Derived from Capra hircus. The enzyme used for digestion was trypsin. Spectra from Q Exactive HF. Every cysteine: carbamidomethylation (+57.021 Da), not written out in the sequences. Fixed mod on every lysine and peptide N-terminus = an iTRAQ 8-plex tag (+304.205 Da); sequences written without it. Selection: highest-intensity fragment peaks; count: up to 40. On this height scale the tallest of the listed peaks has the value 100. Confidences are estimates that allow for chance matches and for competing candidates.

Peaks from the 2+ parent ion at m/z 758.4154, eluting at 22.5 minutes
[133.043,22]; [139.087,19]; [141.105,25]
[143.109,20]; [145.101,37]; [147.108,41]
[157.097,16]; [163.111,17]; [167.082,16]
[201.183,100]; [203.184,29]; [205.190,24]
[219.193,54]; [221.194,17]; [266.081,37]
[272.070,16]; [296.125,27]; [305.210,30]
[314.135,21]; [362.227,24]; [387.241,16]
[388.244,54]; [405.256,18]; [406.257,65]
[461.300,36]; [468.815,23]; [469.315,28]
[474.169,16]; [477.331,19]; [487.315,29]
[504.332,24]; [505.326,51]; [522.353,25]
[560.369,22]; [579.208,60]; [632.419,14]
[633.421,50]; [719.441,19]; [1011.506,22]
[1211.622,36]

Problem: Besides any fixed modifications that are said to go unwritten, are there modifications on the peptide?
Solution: No modifications to list.

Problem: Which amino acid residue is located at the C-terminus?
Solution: S = serine.

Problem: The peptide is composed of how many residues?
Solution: Residues: 8.

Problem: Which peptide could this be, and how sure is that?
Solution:
1) TVKPSECS, 0.98

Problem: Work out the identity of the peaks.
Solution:
266.08	y2+
579.21	y5+
1011.51	y6+
406.26	b1+
505.33	b2+
487.32	b2-H2O+
477.33	a2+
296.13	internal-PSE-H2O
314.14	internal-PSE
133.04	immonium C(cam)
305.21	whole tag

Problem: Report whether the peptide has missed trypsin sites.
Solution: It has none.

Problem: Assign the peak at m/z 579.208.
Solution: The peak at m/z 579.208 is assigned to y5+, which represents the last 5 residues (PSECS), charge 1+.